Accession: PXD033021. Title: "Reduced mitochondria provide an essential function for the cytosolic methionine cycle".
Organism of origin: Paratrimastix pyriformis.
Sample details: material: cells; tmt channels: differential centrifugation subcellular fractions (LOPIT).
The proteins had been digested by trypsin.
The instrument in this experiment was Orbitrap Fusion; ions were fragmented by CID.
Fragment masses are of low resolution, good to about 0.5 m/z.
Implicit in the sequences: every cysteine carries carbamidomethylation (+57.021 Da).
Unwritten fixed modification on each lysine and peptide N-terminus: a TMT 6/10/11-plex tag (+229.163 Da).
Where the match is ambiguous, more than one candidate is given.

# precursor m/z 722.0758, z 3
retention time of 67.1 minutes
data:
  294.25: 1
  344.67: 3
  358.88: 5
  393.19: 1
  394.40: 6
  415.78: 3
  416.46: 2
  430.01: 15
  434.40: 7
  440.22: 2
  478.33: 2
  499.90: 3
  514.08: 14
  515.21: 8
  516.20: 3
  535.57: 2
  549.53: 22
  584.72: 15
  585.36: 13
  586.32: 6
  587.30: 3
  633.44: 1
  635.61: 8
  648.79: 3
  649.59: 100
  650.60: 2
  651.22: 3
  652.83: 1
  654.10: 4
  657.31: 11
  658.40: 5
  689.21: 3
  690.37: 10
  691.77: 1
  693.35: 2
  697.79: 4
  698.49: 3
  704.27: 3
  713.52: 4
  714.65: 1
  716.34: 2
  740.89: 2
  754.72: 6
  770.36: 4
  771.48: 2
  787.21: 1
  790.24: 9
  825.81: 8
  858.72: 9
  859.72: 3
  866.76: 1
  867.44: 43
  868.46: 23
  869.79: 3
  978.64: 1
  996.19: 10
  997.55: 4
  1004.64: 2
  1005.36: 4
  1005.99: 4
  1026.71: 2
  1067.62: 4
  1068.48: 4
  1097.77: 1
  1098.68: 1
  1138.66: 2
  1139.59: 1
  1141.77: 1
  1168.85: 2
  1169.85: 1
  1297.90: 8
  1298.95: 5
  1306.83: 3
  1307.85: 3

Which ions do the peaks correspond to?
515.21 y4, 657.31 y6, 770.36 y7, 867.44 y8, 434.40 y8^2+, 1067.62 y10, 358.88 b2^2+, 394.40 b3^2+, 858.72 b4, 430.01 b4^2+, 514.08 b6^2+, 549.53 b7^2+, 584.72 b8^2+, 649.59 b9^2+, 790.24 b12^2+, 698.49 b2-H2O, 516.20 y4 13C, 658.40 y6 13C, 771.48 y7 13C, 859.72 b4 13C, 868.46 y8 13C

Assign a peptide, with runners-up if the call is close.
KEAAPAAAEPIAAPQDR
Probability correct: 0.99
Next best: -

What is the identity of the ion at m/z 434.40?
m/z 434.40, ion y8^2+, the last 8 residues (PIAAPQDR), charge 2+.